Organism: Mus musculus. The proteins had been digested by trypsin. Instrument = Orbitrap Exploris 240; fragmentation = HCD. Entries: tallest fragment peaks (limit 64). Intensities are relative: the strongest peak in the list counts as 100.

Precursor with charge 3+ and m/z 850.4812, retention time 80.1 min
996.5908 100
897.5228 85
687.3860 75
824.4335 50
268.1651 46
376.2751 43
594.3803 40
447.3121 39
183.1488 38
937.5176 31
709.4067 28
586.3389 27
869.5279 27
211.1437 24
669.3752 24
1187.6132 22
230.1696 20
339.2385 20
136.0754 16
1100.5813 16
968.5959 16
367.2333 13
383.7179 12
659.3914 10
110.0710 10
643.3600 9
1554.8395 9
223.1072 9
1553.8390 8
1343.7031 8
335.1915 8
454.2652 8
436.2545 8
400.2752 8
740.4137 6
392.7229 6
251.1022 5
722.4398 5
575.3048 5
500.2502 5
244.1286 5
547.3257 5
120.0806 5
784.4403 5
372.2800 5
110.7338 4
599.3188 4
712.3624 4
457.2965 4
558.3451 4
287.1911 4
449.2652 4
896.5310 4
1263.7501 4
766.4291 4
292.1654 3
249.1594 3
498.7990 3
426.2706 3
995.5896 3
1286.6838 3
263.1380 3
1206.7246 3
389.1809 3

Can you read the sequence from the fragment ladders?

A neutral mass of 2548.422 Da follows from the precursor at m/z 850.4812 with charge 3+.

y series | from C-terminus | start H2O + H+ (19.018):
y1 376.2751: +357.2573 = K(+229.16)
y2 447.3121: +71.0370 = A
y3 594.3803: +147.0682 = F
y4 709.4067: +115.0264 = D
y5 824.4335: +115.0268 = D
y6 937.5176: +113.0841 = L/I
y7 1100.5813: +163.0637 = Y
y8 1187.6132: +87.0319 = S
y9 1286.6838: +99.0706 = V
y10 1343.7031: +57.0193 = G
y12 1553.8390: +210.1359 = a gap, perhaps L/I + P
Remaining mass between the last y ion and MH+: 995.59 = a gap (residues unknown)

From the N-terminus, the b series, with one proton (1.007) as its origin:
b1 287.1911: +286.1838 = G with the terminal +229.16
b2 400.2752: +113.0841 = L/I
b3 457.2965: +57.0213 = G
b4 586.3389: +129.0424 = E
b5 687.3860: +101.0471 = T
b6 784.4403: +97.0543 = P
b7 897.5228: +113.0825 = L/I
b8 996.5908: +99.0680 = V
b10 1206.7246: +210.1338 = a gap, perhaps L/I + P
b11 1263.7501: +57.0255 = G

What the steps support is [TMT6plex]-GLGETPLV[210.1338 Da]GVSYLDDFAK[TMT6plex]; they leave the rest open. Each L may be isoleucine.

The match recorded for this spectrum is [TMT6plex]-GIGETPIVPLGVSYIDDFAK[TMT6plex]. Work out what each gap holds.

- PL: calculated 210.137, observed 210.1338
The whole peptide comes to 2548.419 Da, against 2548.422 measured.

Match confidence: very strong
Fragment assignments: b8 996.5908, b7 897.5228, b5 687.3860, y5 824.4335, int(PLG) 268.1651, y1 376.2751, y3 594.3803, y2 447.3121, int(PI-CO) 183.1488, y6 937.5176, y4 709.4067, b4 586.3389, a7 869.5279, int(PI) 211.1437, b5-H2O 669.3752, y8 1187.6132, whole tag 230.1696, immonium Y 136.0754, y7 1100.5813, a8 968.5959, int(VPLG) 367.2333, a5 659.3914, y12 isotope 1554.8395, int(SY-CO) 223.1072, y12 1553.8390, y10 1343.7031, int(PLGVS) 454.2652, b2 400.2752, int(SY) 251.1022, int(GVS) 244.1286, immonium F 120.0806, b6 784.4403, a2 372.2800, b3 457.2965, a4 558.3451, b1 287.1911, b11 1263.7501, b6-H2O 766.4291, y9 1286.6838, b10 1206.7246